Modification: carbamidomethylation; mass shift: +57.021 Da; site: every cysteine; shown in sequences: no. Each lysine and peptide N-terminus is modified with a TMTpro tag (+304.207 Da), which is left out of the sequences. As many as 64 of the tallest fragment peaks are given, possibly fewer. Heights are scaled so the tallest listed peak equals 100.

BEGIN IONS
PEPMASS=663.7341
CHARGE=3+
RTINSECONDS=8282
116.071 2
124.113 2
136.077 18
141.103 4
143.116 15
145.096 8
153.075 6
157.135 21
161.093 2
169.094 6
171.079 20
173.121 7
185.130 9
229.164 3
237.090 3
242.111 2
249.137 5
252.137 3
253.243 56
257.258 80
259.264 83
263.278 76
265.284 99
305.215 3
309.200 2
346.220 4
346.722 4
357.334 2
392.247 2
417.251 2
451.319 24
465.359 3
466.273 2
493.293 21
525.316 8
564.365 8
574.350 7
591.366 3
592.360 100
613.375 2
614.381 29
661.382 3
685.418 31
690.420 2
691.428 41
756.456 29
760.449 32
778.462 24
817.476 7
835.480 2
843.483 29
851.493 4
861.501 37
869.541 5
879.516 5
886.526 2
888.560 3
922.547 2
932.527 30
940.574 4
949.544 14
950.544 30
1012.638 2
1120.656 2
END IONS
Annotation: 451.32 y1, 614.38 y2, 685.42 y3, 756.46 y4, 869.54 y5, 940.57 y6, 392.25 b1, 493.29 b2, 592.36 b3, 691.43 b4, 778.46 b5, 879.52 b6, 950.54 b7, 1120.66 b9, 690.42 y11-H2O++, 574.35 b3-H2O, 760.45 b5-H2O, 861.50 b6-H2O, 932.53 b7-H2O, 564.37 a3, 922.55 a7, 157.14 internal AL-CO, 185.13 internal AL, 136.08 Y immonium, 305.22 whole tag
Call: STVVSTAVALAAYK
Certainty: 99%
Elemental formula: C78[13C]14H155N17[15N]4O26; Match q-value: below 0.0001; Measured neutral mass: 1988.180 Da; Order not shown by the fragments: none

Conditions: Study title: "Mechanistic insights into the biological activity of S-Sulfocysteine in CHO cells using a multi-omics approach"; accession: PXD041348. Organism of origin: Cricetulus griseus. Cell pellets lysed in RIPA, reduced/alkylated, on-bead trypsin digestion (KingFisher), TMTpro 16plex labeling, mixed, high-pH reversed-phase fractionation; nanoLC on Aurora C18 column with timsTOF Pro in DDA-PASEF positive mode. Recorded for this sample: run type: fraction series; strain: CHO-K1 GS; material: cells; extract: tryptic peptides, high pH reversed-phase fraction; fraction: fraction 4. Proteolysis: trypsin. Instrument | timsTOF Pro.